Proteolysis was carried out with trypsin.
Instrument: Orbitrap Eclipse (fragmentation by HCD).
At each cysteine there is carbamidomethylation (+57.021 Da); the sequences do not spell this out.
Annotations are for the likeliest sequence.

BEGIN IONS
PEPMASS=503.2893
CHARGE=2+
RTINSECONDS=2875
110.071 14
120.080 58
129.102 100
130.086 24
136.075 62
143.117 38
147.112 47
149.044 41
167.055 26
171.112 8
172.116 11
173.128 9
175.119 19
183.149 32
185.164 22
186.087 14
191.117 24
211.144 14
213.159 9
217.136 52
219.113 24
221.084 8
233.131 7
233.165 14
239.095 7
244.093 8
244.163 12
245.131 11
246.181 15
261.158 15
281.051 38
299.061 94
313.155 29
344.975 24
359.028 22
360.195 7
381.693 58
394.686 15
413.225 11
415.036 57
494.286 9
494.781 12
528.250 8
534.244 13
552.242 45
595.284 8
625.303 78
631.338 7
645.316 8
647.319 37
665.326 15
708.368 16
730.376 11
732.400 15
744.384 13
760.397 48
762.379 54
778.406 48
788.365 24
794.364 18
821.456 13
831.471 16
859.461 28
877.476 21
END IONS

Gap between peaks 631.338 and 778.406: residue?
The residue mass of phenylalanine (F) is 147.068, which matches the gap of 147.068.

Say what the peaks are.
immonium F at 120.08; y1 at 175.12; b2-17 at 211.14; precursor-18^2 at 494.29; precursor-17^2 at 494.78; y5 at 631.34; b6 at 732.40; y6-18 at 760.40; y6 at 778.41; b7 at 831.47; y7-18 at 859.46; y7 at 877.48

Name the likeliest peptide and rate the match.
KVFEDIVR
Estimated probability: 99%
Could also be: none

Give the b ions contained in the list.
b6 and b7.

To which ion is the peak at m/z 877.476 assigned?
The peak at m/z 877.476 is y7: the last 7 residues (VFEDIVR), charge 1+.

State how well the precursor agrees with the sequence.
Calculation gives m/z 503.2900, hence an error of -1.4 ppm.

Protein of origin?
Inositol polyphosphate 5-phosphatase OCRL (H671_xg20533, A0A061HXJ6), residues 531 to 538 (other genes whose proteins hold it: 1).